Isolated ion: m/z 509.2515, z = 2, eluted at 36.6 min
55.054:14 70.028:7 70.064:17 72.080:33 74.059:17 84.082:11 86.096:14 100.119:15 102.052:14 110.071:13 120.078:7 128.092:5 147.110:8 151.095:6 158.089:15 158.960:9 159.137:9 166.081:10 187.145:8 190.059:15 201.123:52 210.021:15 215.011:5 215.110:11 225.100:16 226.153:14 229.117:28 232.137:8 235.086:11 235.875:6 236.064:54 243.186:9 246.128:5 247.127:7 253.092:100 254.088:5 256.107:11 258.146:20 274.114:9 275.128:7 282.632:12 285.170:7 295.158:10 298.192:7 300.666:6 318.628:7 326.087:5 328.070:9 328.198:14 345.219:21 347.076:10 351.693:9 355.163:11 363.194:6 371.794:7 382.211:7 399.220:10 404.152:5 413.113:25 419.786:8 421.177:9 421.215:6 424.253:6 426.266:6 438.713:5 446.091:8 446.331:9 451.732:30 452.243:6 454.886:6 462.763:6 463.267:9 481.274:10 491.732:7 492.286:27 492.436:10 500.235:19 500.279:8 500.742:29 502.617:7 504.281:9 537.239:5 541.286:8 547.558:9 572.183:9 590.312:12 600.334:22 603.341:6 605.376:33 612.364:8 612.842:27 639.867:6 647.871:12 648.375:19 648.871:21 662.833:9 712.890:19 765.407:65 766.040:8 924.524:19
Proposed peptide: DHC(cam)IFLGR
Confidence: 99%
Could also be: none
PTMs: carbamidomethylation on C3
Monoisotopic mass: 1016.4862 Da
Precursor mass error: +2.2 ppm
Matched intensity: 33%
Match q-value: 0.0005
Residues whose order the peaks leave open: G7-R8
Identified fragments: 232.137 is y(2); 345.219 is y(3); 492.286 is y(4); 605.376 is y(5); 765.407 is y(6); 451.732 is y(7) 2+; 253.092 is b(2); 413.113 is b(3); 158.089 is y(1)-NH3; 215.110 is y(2)-NH3; 328.198 is y(3)-NH3; 235.086 is b(2)-H2O; 225.100 is a(2); 500.235 is precursor-H2O 2+; 500.742 is precursor-NH3 2+; 86.096 is imm L/I; 110.071 is imm H; 120.078 is imm F

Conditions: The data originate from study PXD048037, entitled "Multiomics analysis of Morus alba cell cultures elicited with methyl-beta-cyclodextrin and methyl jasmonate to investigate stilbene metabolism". Species: Morus alba. Sample details: material: suspension culture cells; extract: total protein, phenol extraction, tryptic digest; time: 24 h. The protease here was trypsin. The fragmentation method was CID, and the measurements were made on 6550 iFunnel Q-TOF LC/MS.